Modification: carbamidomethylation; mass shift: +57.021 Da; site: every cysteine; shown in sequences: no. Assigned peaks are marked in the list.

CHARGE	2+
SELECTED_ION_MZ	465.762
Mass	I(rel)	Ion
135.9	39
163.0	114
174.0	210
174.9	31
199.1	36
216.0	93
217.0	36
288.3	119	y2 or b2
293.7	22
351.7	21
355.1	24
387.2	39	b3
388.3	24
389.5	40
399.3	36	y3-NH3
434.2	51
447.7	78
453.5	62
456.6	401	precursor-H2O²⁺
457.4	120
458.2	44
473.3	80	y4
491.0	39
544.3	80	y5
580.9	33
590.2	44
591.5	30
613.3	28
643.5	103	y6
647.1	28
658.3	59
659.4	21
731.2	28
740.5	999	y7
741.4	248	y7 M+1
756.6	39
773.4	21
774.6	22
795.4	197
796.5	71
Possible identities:
  W[+3.9949]PVAGQIR (probable, 90%)
Modified residues: oxidation to kynurenine on W1
Explained intensity: 55%
Bond coverage: 4 of 7
Neutral mass: 929.509 Da
Order not shown by the fragments: G5-R8

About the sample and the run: The sample material stems from Homo sapiens. Experimental condition: strain: MCF-7; material: cells; extract: immunoprecipitate, in-gel trypsin digest. Digestion of the proteins employed trypsin. Fragment tolerance: 0.5 m/z.